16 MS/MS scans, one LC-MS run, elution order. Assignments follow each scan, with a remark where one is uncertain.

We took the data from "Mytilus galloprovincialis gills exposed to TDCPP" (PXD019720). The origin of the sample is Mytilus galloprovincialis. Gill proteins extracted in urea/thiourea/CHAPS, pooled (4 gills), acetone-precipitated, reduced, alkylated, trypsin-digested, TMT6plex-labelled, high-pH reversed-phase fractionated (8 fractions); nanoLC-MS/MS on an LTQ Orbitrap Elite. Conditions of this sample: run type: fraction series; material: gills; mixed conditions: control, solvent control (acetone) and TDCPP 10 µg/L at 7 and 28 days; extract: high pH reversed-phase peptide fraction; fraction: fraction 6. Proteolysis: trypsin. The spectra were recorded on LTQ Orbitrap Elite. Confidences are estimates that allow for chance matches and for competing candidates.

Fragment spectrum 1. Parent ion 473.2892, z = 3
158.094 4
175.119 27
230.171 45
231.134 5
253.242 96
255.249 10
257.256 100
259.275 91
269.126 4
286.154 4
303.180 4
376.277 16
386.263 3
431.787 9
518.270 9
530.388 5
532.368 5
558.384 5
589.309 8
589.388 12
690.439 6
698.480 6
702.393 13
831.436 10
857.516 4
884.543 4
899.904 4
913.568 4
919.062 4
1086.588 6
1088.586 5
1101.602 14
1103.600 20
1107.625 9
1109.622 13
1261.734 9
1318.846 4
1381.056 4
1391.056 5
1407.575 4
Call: [TMT6plex]-K[TMT6plex]ELANTQR
Conf.: fairly high, 90%
Calculated monoisotopic mass: 1416.8455 Da; Bonds covered: 6 of 7; Neutral mass: 1416.846 Da; Stretches of unproven order: N5-T6
Labelled peaks:
175.119,y1
303.180,y2
518.270,y4
589.309,y5
702.393,y6
831.436,y7
158.094,y1-NH3
286.154,y2-NH3
230.171,cleaved tag

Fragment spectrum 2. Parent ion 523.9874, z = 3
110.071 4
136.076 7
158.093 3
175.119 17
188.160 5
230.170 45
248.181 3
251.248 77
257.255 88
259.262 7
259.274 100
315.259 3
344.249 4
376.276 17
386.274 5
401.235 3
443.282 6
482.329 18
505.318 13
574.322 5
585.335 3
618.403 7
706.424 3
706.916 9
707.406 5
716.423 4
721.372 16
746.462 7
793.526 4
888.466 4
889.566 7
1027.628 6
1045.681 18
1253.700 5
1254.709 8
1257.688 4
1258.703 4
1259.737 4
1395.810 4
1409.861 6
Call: [TMT6plex]-GNINK[TMT6plex]PELAR
Conf.: fairly high, 90%
Calculated monoisotopic mass: 1568.9404 Da; Bonds covered: 3 of 9; Neutral mass: 1568.940 Da; Stretches of unproven order: G1-N2, I3-K5, P6-A9
Labelled peaks:
175.119,y1
585.335,y5
401.235,b2
1395.810,b9
158.093,y1-NH3
230.170,cleaved tag

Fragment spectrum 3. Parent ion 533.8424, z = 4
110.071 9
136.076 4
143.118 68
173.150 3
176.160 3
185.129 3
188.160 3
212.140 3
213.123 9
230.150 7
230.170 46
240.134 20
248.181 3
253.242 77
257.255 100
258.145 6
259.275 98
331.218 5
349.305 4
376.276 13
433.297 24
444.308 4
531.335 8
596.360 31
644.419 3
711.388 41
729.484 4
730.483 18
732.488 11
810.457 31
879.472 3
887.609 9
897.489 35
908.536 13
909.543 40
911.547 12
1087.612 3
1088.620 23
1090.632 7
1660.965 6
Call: [TMT6plex]-TVTLK[TMT6plex]EDPGK[TMT6plex]K[TMT6plex]
Conf.: fairly high, 90%
Calculated monoisotopic mass: 2131.3388 Da; Bonds covered: 5 of 10; Neutral mass: 2131.340 Da; Stretches of unproven order: V2-T3, K5-D7, P8-K10
Labelled peaks:
376.276,y1
887.609,y4
444.308,y4 2+
331.218,b1
531.335,b3
644.419,b4
230.170,cleaved tag

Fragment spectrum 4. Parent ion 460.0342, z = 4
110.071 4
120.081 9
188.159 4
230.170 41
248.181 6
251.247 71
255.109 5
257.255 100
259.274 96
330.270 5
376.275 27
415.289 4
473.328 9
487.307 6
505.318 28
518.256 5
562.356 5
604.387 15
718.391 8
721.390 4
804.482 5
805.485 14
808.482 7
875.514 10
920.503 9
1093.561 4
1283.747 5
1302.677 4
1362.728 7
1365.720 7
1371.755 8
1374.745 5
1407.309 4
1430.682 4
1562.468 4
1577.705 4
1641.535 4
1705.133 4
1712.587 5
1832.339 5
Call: [TMT6plex]-K[TMT6plex]FIDDRVEK[TMT6plex]
Conf.: high, 99%
Calculated monoisotopic mass: 1836.1078 Da; Bonds covered: 4 of 8; Neutral mass: 1836.108 Da; Stretches of unproven order: K1-D4, D5-R6
Labelled peaks:
376.275,y1
505.318,y2
604.387,y3
875.514,y5
487.307,y2-H2O
415.289,b3-H2O 2+
120.081,imm. F
230.170,cleaved tag

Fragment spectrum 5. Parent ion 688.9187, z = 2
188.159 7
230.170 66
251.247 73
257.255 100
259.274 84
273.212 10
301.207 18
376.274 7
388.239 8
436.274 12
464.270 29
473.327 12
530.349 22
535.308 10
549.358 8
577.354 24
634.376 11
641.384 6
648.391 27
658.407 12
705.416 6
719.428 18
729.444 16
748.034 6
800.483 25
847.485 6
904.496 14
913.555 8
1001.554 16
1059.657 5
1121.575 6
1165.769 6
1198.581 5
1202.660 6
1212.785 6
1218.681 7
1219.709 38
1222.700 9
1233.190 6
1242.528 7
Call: [TMT6plex]-AYIAAQGPK[TMT6plex]
Conf.: high, 99%
Calculated monoisotopic mass: 1375.8229 Da; Bonds covered: 8 of 8; Neutral mass: 1375.823 Da; Stretches of unproven order: none
Labelled peaks:
376.274,y1
473.327,y2
530.349,y3
658.407,y4
729.444,y5
800.483,y6
301.207,b1
464.270,b2
577.354,b3
648.391,b4
719.428,b5
847.485,b6
1001.554,b8
641.384,y4-NH3
273.212,a1
436.274,a2
549.358,a3
230.170,cleaved tag
Probable co-eluting peptide: [TMT6plex]-SAFVAK[TMT6plex]PPSEQSK[TMT6plex], 3+, precursor 688.41. Ions: b2 388.239, b3 535.308, b4 634.376, b5 705.416, y6 904.496

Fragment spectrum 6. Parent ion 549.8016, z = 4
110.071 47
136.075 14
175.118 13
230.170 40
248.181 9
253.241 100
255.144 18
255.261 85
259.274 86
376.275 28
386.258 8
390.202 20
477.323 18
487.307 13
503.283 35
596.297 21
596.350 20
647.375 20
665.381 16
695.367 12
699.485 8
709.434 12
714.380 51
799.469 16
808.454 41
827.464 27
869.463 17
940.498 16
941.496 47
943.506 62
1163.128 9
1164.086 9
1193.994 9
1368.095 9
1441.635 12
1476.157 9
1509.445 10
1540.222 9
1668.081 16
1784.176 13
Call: [TMT6plex]-DNHVLHVTDTGIGMTK[TMT6plex]
Conf.: fairly high, 90%
Calculated monoisotopic mass: 2195.1774 Da; Bonds covered: 6 of 15; Neutral mass: 2195.177 Da; Stretches of unproven order: D1-H3, H6-I12, G13-M14
Labelled peaks:
376.275,y1
477.323,y2
665.381,y4
596.297,b3
695.367,b4
808.454,b5
647.375,y4-H2O
110.071,imm. H
230.170,cleaved tag

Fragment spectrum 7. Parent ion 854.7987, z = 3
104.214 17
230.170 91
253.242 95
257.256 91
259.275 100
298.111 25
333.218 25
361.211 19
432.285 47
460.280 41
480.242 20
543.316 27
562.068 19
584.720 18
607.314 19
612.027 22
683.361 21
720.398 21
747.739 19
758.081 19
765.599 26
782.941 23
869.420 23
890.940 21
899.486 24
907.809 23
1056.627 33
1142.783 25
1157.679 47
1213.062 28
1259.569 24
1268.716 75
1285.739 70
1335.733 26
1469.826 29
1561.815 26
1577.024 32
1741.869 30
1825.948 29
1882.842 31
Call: [TMT6plex]-MVM[Oxidation]IQDSNIQTANEK[TMT6plex]PLR
Conf.: fairly high, 90%
Calculated monoisotopic mass: 2561.3711 Da; Bonds covered: 7 of 17; Neutral mass: 2561.374 Da; Stretches of unproven order: Q5-I9, A12-R18
Labelled peaks:
1056.627,y7
1157.679,y8
1285.739,y9
361.211,b1
460.280,b2
607.314,b3
720.398,b4
1268.716,y9-NH3
1825.948,y14-NH3
543.316,b3-CH4SO
899.486,b6-CH4SO
333.218,a1
432.285,a2
230.170,cleaved tag

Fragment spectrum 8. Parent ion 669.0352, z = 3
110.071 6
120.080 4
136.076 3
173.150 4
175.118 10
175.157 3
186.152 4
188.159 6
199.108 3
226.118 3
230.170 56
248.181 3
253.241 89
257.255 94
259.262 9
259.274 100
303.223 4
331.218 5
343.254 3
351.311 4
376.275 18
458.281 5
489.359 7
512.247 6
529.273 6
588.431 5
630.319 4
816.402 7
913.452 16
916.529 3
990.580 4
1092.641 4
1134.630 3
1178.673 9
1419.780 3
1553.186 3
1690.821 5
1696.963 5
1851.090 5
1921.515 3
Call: [TMT6plex]-LDK[TMT6plex]YNPWTPQER
Conf.: fairly high, 90%
Calculated monoisotopic mass: 2004.0835 Da; Bonds covered: 7 of 11; Neutral mass: 2004.084 Da; Stretches of unproven order: K3-N5, P9-E11
Labelled peaks:
175.118,y1
529.273,y4
630.319,y5
816.402,y6
913.452,y7
343.254,b1
458.281,b2
1092.641,b5
512.247,y4-NH3
136.076,imm. Y
230.170,cleaved tag

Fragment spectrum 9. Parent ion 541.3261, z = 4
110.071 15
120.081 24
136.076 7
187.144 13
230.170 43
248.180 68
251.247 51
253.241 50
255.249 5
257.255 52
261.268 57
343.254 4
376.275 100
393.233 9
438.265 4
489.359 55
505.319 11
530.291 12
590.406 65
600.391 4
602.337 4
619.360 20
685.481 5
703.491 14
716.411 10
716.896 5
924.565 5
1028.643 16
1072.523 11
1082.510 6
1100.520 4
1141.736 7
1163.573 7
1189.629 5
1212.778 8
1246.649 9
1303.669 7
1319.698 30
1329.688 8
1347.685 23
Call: [TMT6plex]-VK[TMT6plex]VQDLAFSPNEK[TMT6plex]
Conf.: high, 99%
Calculated monoisotopic mass: 2161.2715 Da; Bonds covered: 7 of 12; Neutral mass: 2161.275 Da; Stretches of unproven order: V1-D5, F8-S9
Labelled peaks:
376.275,y1
505.319,y2
619.360,y3
716.411,y4
1028.643,b5
1141.736,b6
1212.778,b7
602.337,y3-NH3
120.081,imm. F
230.170,cleaved tag

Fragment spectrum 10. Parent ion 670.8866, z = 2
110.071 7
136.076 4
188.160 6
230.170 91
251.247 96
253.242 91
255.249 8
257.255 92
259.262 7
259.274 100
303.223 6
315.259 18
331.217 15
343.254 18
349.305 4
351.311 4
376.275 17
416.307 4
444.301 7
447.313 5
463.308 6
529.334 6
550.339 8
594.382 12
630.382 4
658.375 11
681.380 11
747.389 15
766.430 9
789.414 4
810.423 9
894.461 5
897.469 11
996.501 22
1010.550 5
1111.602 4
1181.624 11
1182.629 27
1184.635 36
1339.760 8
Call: [TMT6plex]-TIMGDFAK[TMT6plex]
Conf.: fairly high, 90%
Calculated monoisotopic mass: 1339.7576 Da; Bonds covered: 6 of 7; Neutral mass: 1339.759 Da; Stretches of unproven order: G4-D5
Labelled peaks:
376.275,y1
447.313,y2
594.382,y3
766.430,y5
897.469,y6
1010.550,y7
331.217,b1
444.301,b2
747.389,b5
894.461,b6
303.223,a1
416.307,a2
230.170,cleaved tag
Probable co-eluting peptide: [TMT6plex]-IWEMSSK[TMT6plex], 2+, precursor 669.88. Ions: y2 463.308, b2 529.334, y3 550.339, b3 658.375, y4 681.380, b4 789.414, y5 810.423, y6 996.501

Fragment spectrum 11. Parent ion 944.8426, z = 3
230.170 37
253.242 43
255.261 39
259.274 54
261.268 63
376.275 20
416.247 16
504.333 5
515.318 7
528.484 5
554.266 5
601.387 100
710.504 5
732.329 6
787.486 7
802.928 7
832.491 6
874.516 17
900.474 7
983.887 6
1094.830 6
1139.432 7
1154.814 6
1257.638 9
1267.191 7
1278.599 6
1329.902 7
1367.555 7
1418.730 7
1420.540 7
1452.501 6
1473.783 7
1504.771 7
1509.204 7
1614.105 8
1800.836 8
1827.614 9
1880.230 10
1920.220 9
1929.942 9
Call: [TMT6plex]-WVGK[TMT6plex]GPESDSWEAASSVPQK[TMT6plex]
Conf.: fairly high, 90%
Calculated monoisotopic mass: 2831.5062 Da; Bonds covered: 7 of 19; Neutral mass: 2831.506 Da; Stretches of unproven order: G3-A14, S16-V17
Labelled peaks:
376.275,y1
504.333,y2
601.387,y3
787.486,y5
874.516,y6
416.247,b1
515.318,b2
230.170,cleaved tag

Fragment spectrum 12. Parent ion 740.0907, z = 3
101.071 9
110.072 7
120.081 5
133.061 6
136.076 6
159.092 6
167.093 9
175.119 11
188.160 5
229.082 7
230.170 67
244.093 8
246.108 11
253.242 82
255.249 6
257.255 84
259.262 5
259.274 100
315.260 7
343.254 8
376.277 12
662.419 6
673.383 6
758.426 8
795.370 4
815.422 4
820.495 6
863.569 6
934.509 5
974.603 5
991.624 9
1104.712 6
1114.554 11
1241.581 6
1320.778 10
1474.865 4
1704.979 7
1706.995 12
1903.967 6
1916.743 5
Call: [Acetyl]-ADQPSK[TMT6plex]TDIQAIFK[TMT6plex]R
Conf.: fairly high, 90%
Calculated monoisotopic mass: 2217.2523 Da; Bonds covered: 6 of 14; Neutral mass: 2217.250 Da; Stretches of unproven order: A1-D2, Q3-K6, T7-D8, A11-K14
Labelled peaks:
175.119,y1
863.569,y5
991.624,y6
1104.712,y7
1320.778,y9
229.082,b2
1114.554,b8
662.419,y3-NH3
974.603,y6-NH3
101.071,imm. Q
120.081,imm. F
230.170,cleaved tag

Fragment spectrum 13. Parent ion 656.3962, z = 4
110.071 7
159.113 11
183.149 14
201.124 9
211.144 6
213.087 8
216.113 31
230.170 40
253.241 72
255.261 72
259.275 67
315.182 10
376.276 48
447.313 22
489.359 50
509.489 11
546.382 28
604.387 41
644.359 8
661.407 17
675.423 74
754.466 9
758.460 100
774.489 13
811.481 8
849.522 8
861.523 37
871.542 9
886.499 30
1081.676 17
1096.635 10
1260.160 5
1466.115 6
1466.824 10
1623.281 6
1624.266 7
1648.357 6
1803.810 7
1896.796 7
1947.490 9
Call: [TMT6plex]-K[TMT6plex]FDK[TMT6plex]NGDGVISVADLK[TMT6plex]
Conf.: fairly high, 90%
Calculated monoisotopic mass: 2621.5564 Da; Bonds covered: 7 of 15; Neutral mass: 2621.556 Da; Stretches of unproven order: K1-D3, K4-I10
Labelled peaks:
376.276,y1
489.359,y2
604.387,y3
675.423,y4
774.489,y5
861.523,y6
849.522,b3
644.359,DK[TMT6plex]NG internal
230.170,cleaved tag

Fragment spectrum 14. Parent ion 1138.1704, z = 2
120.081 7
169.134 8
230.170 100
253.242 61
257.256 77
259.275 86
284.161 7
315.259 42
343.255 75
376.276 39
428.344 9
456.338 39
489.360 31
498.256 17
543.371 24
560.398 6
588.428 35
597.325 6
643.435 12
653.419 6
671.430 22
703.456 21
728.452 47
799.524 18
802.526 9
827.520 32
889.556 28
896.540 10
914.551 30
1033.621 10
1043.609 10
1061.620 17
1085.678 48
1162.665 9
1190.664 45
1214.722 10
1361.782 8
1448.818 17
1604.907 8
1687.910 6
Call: [TMT6plex]-IISQGVSFEPVSVDVLK[TMT6plex]
Conf.: high, 99%
Calculated monoisotopic mass: 2274.3241 Da; Bonds covered: 15 of 16; Neutral mass: 2274.326 Da; Stretches of unproven order: P10-V11
Labelled peaks:
376.276,y1
489.360,y2
588.428,y3
703.456,y4
802.526,y5
889.556,y6
1085.678,y8
1214.722,y9
1361.782,y10
1448.818,y11
1604.907,y13
343.255,b1
456.338,b2
543.371,b3
671.430,b4
728.452,b5
827.520,b6
914.551,b7
1061.620,b8
1190.664,b9
1687.910,b14
653.419,b4-H2O
896.540,b7-H2O
1043.609,b8-H2O
315.259,a1
428.344,a2
643.435,a4
799.524,a6
1033.621,a8
1162.665,a9
284.161,PVS internal
498.256,PVSVD internal
597.325,PVSVDV internal
120.081,imm. F
230.170,cleaved tag

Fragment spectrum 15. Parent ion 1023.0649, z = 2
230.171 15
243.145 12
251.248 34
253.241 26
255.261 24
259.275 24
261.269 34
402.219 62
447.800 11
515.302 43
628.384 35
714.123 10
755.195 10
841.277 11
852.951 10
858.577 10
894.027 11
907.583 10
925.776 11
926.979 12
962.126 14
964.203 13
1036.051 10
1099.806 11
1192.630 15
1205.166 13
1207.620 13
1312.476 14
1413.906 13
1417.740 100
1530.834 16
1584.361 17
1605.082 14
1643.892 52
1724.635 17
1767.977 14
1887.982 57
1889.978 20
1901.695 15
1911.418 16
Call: [TMT6plex]-GDILPQLVYSLAEQNR
Conf.: fairly high, 90%
Calculated monoisotopic mass: 2044.1156 Da; Bonds covered: 4 of 15; Neutral mass: 2044.115 Da; Stretches of unproven order: G1-D2, P5-Q6, L7-R16
Labelled peaks:
1192.630,y10
1417.740,y12
1530.834,y13
1643.892,y14
402.219,b2
515.302,b3
628.384,b4
230.171,cleaved tag

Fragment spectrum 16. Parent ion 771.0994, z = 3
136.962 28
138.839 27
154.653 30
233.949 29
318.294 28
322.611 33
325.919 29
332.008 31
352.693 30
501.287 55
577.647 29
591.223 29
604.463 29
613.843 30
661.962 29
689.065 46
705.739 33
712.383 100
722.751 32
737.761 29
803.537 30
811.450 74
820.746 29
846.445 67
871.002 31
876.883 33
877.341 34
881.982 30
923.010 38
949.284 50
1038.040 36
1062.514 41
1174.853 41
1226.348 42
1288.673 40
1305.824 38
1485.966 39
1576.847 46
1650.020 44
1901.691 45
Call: [TMT6plex]-DGVPNVVIILTDGVSNINSR
Conf.: low, 45%
Close rivals: [TMT6plex]-DGVPNVVLILTDGVSNINSR - low, 45%
The I/L forms fit the peaks equally well.
Neutral mass: 2310.276 Da
Labelled peaks under the best match:
846.445,y8
1062.514,y10
1288.673,y12
501.287,b3
712.383,b5
811.450,b6